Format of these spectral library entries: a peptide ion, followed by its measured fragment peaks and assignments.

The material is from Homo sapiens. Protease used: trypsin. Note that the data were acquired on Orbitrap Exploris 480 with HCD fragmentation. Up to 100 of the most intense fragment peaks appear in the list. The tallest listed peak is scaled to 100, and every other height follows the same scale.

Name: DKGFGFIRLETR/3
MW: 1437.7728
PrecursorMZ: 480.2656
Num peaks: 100
120.08 28 F immonium
128.09 7
129.10 68
130.07 2
130.09 6
136.08 16
139.09 2
141.10 3
143.12 2
147.11 9
156.09 2
158.09 2 y1-NH3
169.10 2
173.13 7
175.12 11 y1
177.10 9
183.11 2
184.11 6
185.17 23
187.11 2
198.12 2
199.11 2
199.18 5
200.14 2
201.12 3
205.10 4
209.09 11
213.16 8
215.10 2
226.12 10 b2-H2O
227.10 2 b2-NH3
228.13 2
228.46 5
234.12 4
240.13 2
244.13 3 b2
259.14 2 y2-NH3
260.20 2
262.12 3 int. GFG
262.15 2
276.17 22 y2
283.14 2 b3-H2O
381.19 2
436.25 5
441.93 3 y11³⁺
445.25 4
464.29 4
467.78 2 y7²⁺
468.59 3
471.76 2
474.27 3
474.59 2 precursor-NH3³⁺
496.29 11 y8²⁺
508.27 5
518.29 4 y4
531.27 3
547.79 2
548.29 2
551.30 3
563.36 3
565.78 8
568.20 2
569.82 15 y9²⁺
576.33 2
580.82 3
589.33 2 y10-H2O²⁺
589.82 4 y10-NH3²⁺
597.26 2
598.33 100 y10²⁺
603.33 2
605.30 3
606.29 3
615.31 3
618.29 2
657.37 5 y5-NH3
662.38 3 y11²⁺
667.25 3
667.40 2
667.87 2
698.36 6
699.38 2
700.42 4
701.43 2
716.42 2
770.45 5 y6-NH3
776.36 2
829.46 3
855.42 2
863.48 2
871.36 3
892.51 3
920.50 11
926.53 2
970.43 2
974.54 6 y8-NH3
984.44 2
1015.52 5
1021.56 2
1039.57 2
1130.55 8
Certainty: 99%

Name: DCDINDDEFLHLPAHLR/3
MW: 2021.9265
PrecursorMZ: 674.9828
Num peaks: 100
120.08 32 F immonium
129.07 5
129.10 49
130.09 10
136.08 24
141.10 5 int. PA-CO
143.12 7
147.11 22
159.08 4
159.09 9
169.10 4 int. PA
171.11 5
173.04 5
175.12 27 y1
183.11 4
183.15 9
185.06 10
185.16 4
186.12 5
191.05 39 a2
199.18 11
201.12 27 int. DI-CO
204.13 15
219.04 28 b2
223.16 6 int. LH-CO
226.12 5
227.10 5
228.13 7 int. IN
228.45 12
228.49 8
229.12 5 int. DI
230.08 6 int. ND
233.13 5
240.13 8
244.17 22
245.08 6 int. DE
251.15 9 int. LH
261.16 10
262.09 4
288.20 7 y2
300.08 16
302.11 6
305.18 14
316.06 7 b3-H2O
334.07 49 b3
341.22 29
345.10 4 int. NDD
360.10 5 int. DDE
374.24 5
419.16 6
422.25 8 y7²⁺
474.14 8 int. NDDE
478.79 5 y8²⁺
551.81 5
552.32 16 y9²⁺
576.33 7 y5-NH3
593.35 100 y5
616.85 8 y10²⁺
621.22 5
642.29 5
646.35 7
665.35 18 y11-H2O²⁺
706.44 40 y6
729.71 4
731.87 10 y12²⁺
741.35 10
760.42 4
780.39 8 y13-NH3²⁺
780.88 5
783.89 5
788.90 30 y13²⁺
797.40 5
797.89 6
833.42 6
843.50 50 y7
845.44 7 y14²⁺
847.43 9
871.36 14
872.39 4
902.94 5 y15²⁺
910.95 5
911.46 13
929.44 6
930.44 7
954.50 5
956.59 14 y8
957.57 7
984.44 7
1014.53 7
1015.52 10
1042.53 7
1043.54 12
1044.52 5
1103.65 10 y9
1116.57 4
1124.52 6
1126.54 5
1144.58 9
1201.59 7
1219.59 5
Certainty: 99%

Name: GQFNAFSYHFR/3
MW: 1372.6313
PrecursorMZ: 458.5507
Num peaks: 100
120.08 100 F immonium
124.04 4
129.07 15
129.10 18
130.07 4
130.09 11
136.08 91 Y immonium
141.07 10
147.11 14
152.03 15
157.13 4
158.09 14 a2
169.06 32 b2-NH3
170.06 3 b2-NH3 M+1
173.13 28
173.15 3
175.09 3
175.12 12 y1
185.13 3
186.09 34 b2
191.12 8 int. AF-CO
201.12 16
212.10 3
217.10 12
219.11 3 int. AF
223.11 8 int. SY-CO
223.15 3
228.45 11
228.49 7
230.13 6 y3²⁺
231.11 11
234.13 3
245.09 8
249.16 30
251.10 4 int. SY
251.15 3
262.12 22 int. FN
271.11 5
272.16 14
277.16 3
283.14 8
288.13 11
294.18 5
315.15 2 b3-H2O
316.13 5 b3-NH3
322.19 16 y2
331.15 4
333.15 12 b3
344.54 3
346.18 7
355.17 11 y5²⁺
357.19 7
364.19 3
365.22 3
373.15 6
388.16 3 int. SYH
402.21 4
413.15 3
420.19 3 y6-NH3²⁺
428.71 8 y6²⁺
430.21 3
435.21 3
442.22 4 y3-NH3
449.25 6
464.23 4 y7²⁺
466.27 3
466.77 5
469.22 3
479.26 6
489.24 3
494.31 5
505.78 3
512.73 3 y8-NH3²⁺
515.80 7
521.25 3 y8²⁺
522.31 5
524.32 3
549.31 6
559.29 2
576.31 44
604.31 3
622.31 14 y4
662.38 2
662.88 3
677.37 4
692.32 3 y5-NH3
695.36 7
709.19 3
709.34 53 y5
713.37 11
751.39 3
804.44 3
826.46 6
839.39 3 y6-NH3
856.41 29 y6
897.49 13
927.45 19 y7
1041.49 7 y8
1052.46 3 b9
1172.33 3
Certainty: 99%

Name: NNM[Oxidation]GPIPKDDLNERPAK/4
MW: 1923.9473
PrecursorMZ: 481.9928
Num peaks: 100
120.08 19
127.09 12
129.10 100 y1-H2O
129.11 7 R immonium
130.09 27 y1-NH3
136.08 76
141.07 8
143.12 15
147.11 33 y1
155.08 23
158.09 16
171.11 6
173.13 44
175.12 43
178.09 7
183.15 20
184.07 8
186.09 6
187.14 13
195.04 7
201.12 18 y2-NH3
215.14 7
223.11 49
225.10 22
226.12 7
226.16 12
228.45 31
228.49 27
234.15 7
237.13 7
266.16 9
284.17 10
357.70 8 y6²⁺
380.20 8
383.24 7
414.24 10 y7²⁺
428.23 19 y11³⁺
428.97 6
429.22 10
430.24 10
433.47 6
453.22 12
456.21 9
457.48 13
457.73 15
460.26 9
461.26 12
468.25 7
476.26 20
477.53 8
487.24 22
487.91 11
494.27 19
496.95 11
498.61 8
517.28 20 y14³⁺
521.26 6
529.26 14 y9²⁺
531.32 7
533.27 8
539.83 19
541.78 7
544.04 7
555.78 14
585.30 10
586.30 14
588.80 12
590.30 6
591.31 19
593.31 17 y10²⁺
595.34 7
596.81 7
600.34 7 y5
603.86 16
604.36 10
605.31 14
621.33 14
628.06 8
628.32 9
632.06 7
632.31 16
632.57 6
634.84 8
635.34 9
636.40 8
640.33 7
641.84 74 y11²⁺
656.32 15
656.58 18
666.31 9
666.80 10
667.89 8
714.38 12 y6
730.36 36
734.37 8
744.93 18
780.41 7
781.40 9
837.92 6
1057.53 12 y9
Certainty: 99%

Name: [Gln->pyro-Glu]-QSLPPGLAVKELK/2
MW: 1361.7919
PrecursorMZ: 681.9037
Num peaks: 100
120.08 30
129.07 2
129.10 36 y1-H2O
130.07 4
130.09 11 y1-NH3
133.09 3
136.08 19
141.07 5
141.10 4
143.12 4 int. GL-CO
147.11 18 y1
155.08 6 int. PG
157.13 3
158.09 4
159.08 4
159.09 6
169.06 4
169.10 4
169.13 3
171.08 2 a2
171.11 3 int. GL
173.13 4 int. SL-CO
175.12 12
183.15 3 int. LP-CO
186.09 10
189.09 3
195.11 3 int. PP
197.13 6
199.11 3
199.18 2
201.09 2
201.12 6 int. SL
211.14 3 int. LP
213.09 3
216.10 3
217.08 2
226.12 3
228.46 14
229.12 3
240.13 4
242.15 2 int. GLA
252.14 3 int. PPG
260.20 14 y2
266.15 3
272.17 4
286.10 3
289.09 5
289.16 4
313.15 3
337.22 3
339.20 3 int. PGLA
357.16 3
365.22 3 int. LPPG
371.23 3 y3-H2O
409.21 5 b4
436.25 3
438.27 3 int. PGLAV
477.80 20 y9²⁺
517.33 13 y4
524.79 3
526.33 100 y10²⁺
535.32 3
549.28 3
566.37 2 int. PGLAVK
575.30 3
611.31 3
616.40 3 y5
661.38 3
663.42 4
677.39 3
680.30 3
687.45 8 y6
695.41 4
741.42 3
742.42 4
744.41 3
747.40 3 b8
774.44 3
792.47 7
808.48 10
809.46 4
839.46 3
857.56 10 y8
858.55 2
880.44 3
882.49 4
885.48 6
892.37 7
893.40 3
905.55 6
948.45 3
954.60 52 y9
979.56 4
1038.59 4
1051.65 15 y10
1060.48 5
1068.54 3
1103.60 6 b11
1265.66 3
1266.69 3
Certainty: 99%